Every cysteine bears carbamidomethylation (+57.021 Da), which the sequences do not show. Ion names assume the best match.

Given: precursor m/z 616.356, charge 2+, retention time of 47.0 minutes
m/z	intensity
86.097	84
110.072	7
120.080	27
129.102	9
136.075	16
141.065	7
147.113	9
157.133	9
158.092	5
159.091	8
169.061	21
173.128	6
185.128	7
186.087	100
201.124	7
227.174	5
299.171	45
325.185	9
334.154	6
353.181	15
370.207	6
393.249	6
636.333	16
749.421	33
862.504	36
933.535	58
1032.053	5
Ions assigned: y1 +K (147.113), y3 +FV (393.249), y5 +DQ (636.333), y6 +L (749.421), y7 +I (862.504), y8 +A (933.535), b2 +AN (186.087), b3 +I (299.171), b4 +A (370.207), y1-H2O (129.102), b2-NH3 (169.061), b4-NH3 (353.181), a2 (158.092), IA-CO internal (157.133), IA internal (185.128), IL internal (227.174), imm. L/I (86.097), imm. F (120.080)
Candidate sequences:
1. ANIAILDQFVK (99%)
Modified residues: none
Molecular formula: C57H94N14O16
Cleavages seen: 7 of 10
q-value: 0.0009
Order not shown by the fragments: A1-N2, D7-Q8, F9-V10

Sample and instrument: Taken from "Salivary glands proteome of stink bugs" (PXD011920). Sample conditions: material: salivary glands (mature females); extract: soluble protein, trypsin digest. Proteins were cut into peptides with trypsin. Spectra from Q Exactive Plus.